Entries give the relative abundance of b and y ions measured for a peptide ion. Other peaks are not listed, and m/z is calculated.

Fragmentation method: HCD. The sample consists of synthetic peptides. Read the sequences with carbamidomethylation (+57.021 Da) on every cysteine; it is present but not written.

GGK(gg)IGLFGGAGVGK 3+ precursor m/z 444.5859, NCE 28
mz 115.050 intens 40 "b2"
mz 147.113 intens 20 "y1"
mz 204.134 intens 130 "y2"
mz 216.134 intens 10 "y5^2"
mz 244.645 intens 20 "y6^2"
mz 264.150 intens 10 "b5^2"
mz 273.156 intens 40 "y7^2"
mz 303.203 intens 50 "y3"
mz 320.692 intens 20 "b6^2"
mz 346.690 intens 200 "y8^2"
mz 357.188 intens 100 "b3"
mz 360.224 intens 170 "y4"
mz 431.261 intens 90 "y5"
mz 470.272 intens 110 "b4"
mz 488.283 intens 270 "y6"
mz 527.294 intens 220 "b5"
mz 545.304 intens 999 "y7"
mz 609.354 intens 30 "y12^2"
mz 640.378 intens 420 "b6"
mz 692.373 intens 360 "y8"
mz 787.446 intens 40 "b7"
mz 805.457 intens 20 "y9"
mz 862.478 intens 50 "y10"
mz 975.562 intens 10 "y11"

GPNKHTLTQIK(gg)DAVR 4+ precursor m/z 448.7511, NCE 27
mz 155.081 intens 20 "b2"
mz 175.119 intens 80 "y1"
mz 267.643 intens 40 "b5^2"
mz 269.124 intens 10 "b3"
mz 274.187 intens 90 "y2"
mz 318.167 intens 60 "b6^2"
mz 345.224 intens 250 "y3"
mz 351.698 intens 70 "y5^2"
mz 374.709 intens 30 "b7^2"
mz 397.219 intens 50 "b4"
mz 408.240 intens 50 "y6^2"
mz 420.242 intens 500 "y10^3"
mz 425.233 intens 60 "b8^2"
mz 444.918 intens 30 "b11^3"
mz 460.251 intens 999 "y4"
mz 483.260 intens 20 "b12^3"
mz 489.262 intens 340 "b9^2"
mz 508.627 intens 30 "y12^3"
mz 522.793 intens 70 "y8^2"
mz 534.278 intens 40 "b5"
mz 545.804 intens 330 "b10^2"
mz 546.641 intens 30 "y13^3"
mz 578.992 intens 20 "y14^3"
mz 579.336 intens 50 "y9^2"
mz 629.859 intens 20 "y10^2"
mz 635.326 intens 30 "b6"
mz 666.873 intens 20 "b11^2"
mz 702.389 intens 170 "y5"
mz 748.410 intens 30 "b7"
mz 815.473 intens 30 "y6"
mz 849.458 intens 20 "b8"
mz 977.516 intens 20 "b9"
mz 1090.600 intens 10 "b10"

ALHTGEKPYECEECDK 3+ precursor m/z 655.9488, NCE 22
mz 322.187 intens 333 "b3"
mz 615.226 intens 166 "y9^2"
mz 772.306 intens 500 "y12^2"
mz 822.829 intens 999 "y13^2"
mz 891.359 intens 166 "y14^2"

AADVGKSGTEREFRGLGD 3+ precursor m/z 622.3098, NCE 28
mz 143.081 intens 143 "b2"
mz 258.108 intens 357 "b3"
mz 662.318 intens 285 "y12^2"
mz 726.365 intens 143 "y13^2"
mz 754.876 intens 999 "y14^2"
mz 804.410 intens 214 "y15^2"
mz 861.924 intens 357 "y16^2"

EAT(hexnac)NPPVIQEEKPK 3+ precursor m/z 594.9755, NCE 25
mz 201.087 intens 60 "b2"
mz 244.166 intens 140 "y2"
mz 372.261 intens 40 "y3"
mz 501.303 intens 20 "y4"
mz 534.308 intens 30 "y9^2"
mz 582.835 intens 999 "y10^2"
mz 630.346 intens 40 "y5"
mz 639.856 intens 220 "y11^2"
mz 758.404 intens 60 "y6"
mz 871.488 intens 60 "y7"
mz 970.557 intens 20 "y8"
mz 1067.609 intens 160 "y9"
mz 1164.662 intens 480 "y10"
mz 1278.705 intens 40 "y11"

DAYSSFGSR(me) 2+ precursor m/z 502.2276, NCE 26
mz 187.071 intens 180 "b2"
mz 189.135 intens 20 "y1"
mz 276.167 intens 20 "y2"
mz 333.188 intens 160 "y3"
mz 350.135 intens 130 "b3"
mz 409.196 intens 130 "y7^2"
mz 437.167 intens 50 "b4"
mz 480.257 intens 220 "y4"
mz 567.289 intens 500 "y5"
mz 654.321 intens 999 "y6"
mz 817.384 intens 350 "y7"

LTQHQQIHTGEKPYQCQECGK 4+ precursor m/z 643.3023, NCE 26
mz 215.139 intens 285 "b2"
mz 493.762 intens 285 "b8^2"
mz 574.584 intens 143 "y14^3"
mz 742.319 intens 143 "y12^2"
mz 743.337 intens 999 "y18^3"
mz 786.023 intens 285 "y19^3"
mz 792.843 intens 571 "y13^2"
mz 819.706 intens 143 "y20^3"
mz 849.458 intens 143 "b7"
mz 861.372 intens 428 "y14^2"

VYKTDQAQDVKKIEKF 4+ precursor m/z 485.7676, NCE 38
mz 166.086 intens 935 "y1"
mz 263.139 intens 161 "b2"
mz 294.181 intens 999 "y2"
mz 332.705 intens 64 "y5^2"
mz 396.753 intens 226 "y6^2"
mz 423.224 intens 354 "y3"
mz 446.287 intens 387 "y7^2"
mz 492.282 intens 64 "b4"
mz 503.800 intens 97 "y8^2"
mz 536.308 intens 322 "y4"
mz 559.977 intens 226 "y14^3"
mz 567.830 intens 129 "y9^2"
mz 603.348 intens 193 "y10^2"
mz 607.309 intens 97 "b5"
mz 614.332 intens 129 "y15^3"
mz 664.403 intens 644 "y5"
mz 667.377 intens 129 "y11^2"
mz 724.891 intens 193 "y12^2"
mz 735.367 intens 64 "b6"
mz 775.415 intens 677 "y13^2"
mz 792.498 intens 387 "y6"
mz 839.462 intens 97 "y14^2"
mz 891.566 intens 193 "y7"
mz 1006.593 intens 226 "y8"
mz 1134.652 intens 97 "y9"
mz 1205.689 intens 129 "y10"

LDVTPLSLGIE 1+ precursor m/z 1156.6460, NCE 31
mz 148.060 intens 80 "y1"
mz 229.118 intens 120 "b2"
mz 261.145 intens 130 "y2"
mz 318.166 intens 110 "y3"
mz 328.187 intens 120 "b3"
mz 429.234 intens 509 "b4"
mz 431.250 intens 190 "y4"
mz 518.282 intens 150 "y5"
mz 526.287 intens 270 "b5"
mz 639.371 intens 300 "b6"
mz 726.403 intens 230 "b7"
mz 728.419 intens 999 "y7"
mz 829.467 intens 100 "y8"
mz 896.509 intens 170 "b9"

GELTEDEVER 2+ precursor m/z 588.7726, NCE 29
mz 175.119 intens 200 "y1"
mz 187.071 intens 539 "b2"
mz 300.155 intens 170 "b3"
mz 304.162 intens 80 "y2"
mz 401.203 intens 100 "b4"
mz 403.230 intens 90 "y3"
mz 439.199 intens 60 "y7^2"
mz 495.741 intens 80 "y8^2"
mz 532.273 intens 190 "y4"
mz 647.299 intens 480 "y5"
mz 776.342 intens 639 "y6"
mz 877.390 intens 999 "y7"
mz 990.474 intens 290 "y8"

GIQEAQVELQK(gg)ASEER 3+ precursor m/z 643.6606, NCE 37
mz 171.113 intens 280 "b2"
mz 175.119 intens 270 "y1"
mz 299.171 intens 190 "b3"
mz 304.162 intens 380 "y2"
mz 417.209 intens 50 "y6^2"
mz 428.214 intens 130 "b4"
mz 433.204 intens 110 "y3"
mz 481.239 intens 50 "y7^2"
mz 499.251 intens 20 "b5"
mz 520.236 intens 619 "y4"
mz 537.781 intens 60 "y8^2"
mz 591.273 intens 999 "y5"
mz 651.836 intens 20 "y10^2"
mz 833.411 intens 699 "y6"
mz 961.470 intens 490 "y7"
mz 1074.554 intens 480 "y8"
mz 1203.596 intens 589 "y9"
mz 1302.665 intens 350 "y10"
mz 1430.723 intens 70 "y11"
mz 1501.760 intens 70 "y12"

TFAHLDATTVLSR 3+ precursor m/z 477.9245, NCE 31
mz 175.119 intens 220 "y1"
mz 188.121 intens 20 "y3^2"
mz 237.655 intens 40 "y4^2"
mz 249.123 intens 100 "b2"
mz 262.151 intens 290 "y2"
mz 320.160 intens 20 "b3"
mz 343.169 intens 50 "b6^2"
mz 375.235 intens 999 "y3"
mz 378.687 intens 20 "b7^2"
mz 457.219 intens 100 "b4"
mz 474.303 intens 519 "y4"
mz 556.807 intens 60 "y10^2"
mz 570.303 intens 80 "b5"
mz 575.351 intens 480 "y5"
mz 592.325 intens 50 "y11^2"
mz 665.859 intens 40 "y12^2"
mz 676.399 intens 60 "y6"
mz 685.330 intens 130 "b6"
mz 747.436 intens 40 "y7"
mz 756.367 intens 180 "b7"
mz 857.415 intens 50 "b8"
mz 862.463 intens 60 "y8"
mz 958.463 intens 20 "b9"
mz 975.547 intens 70 "y9"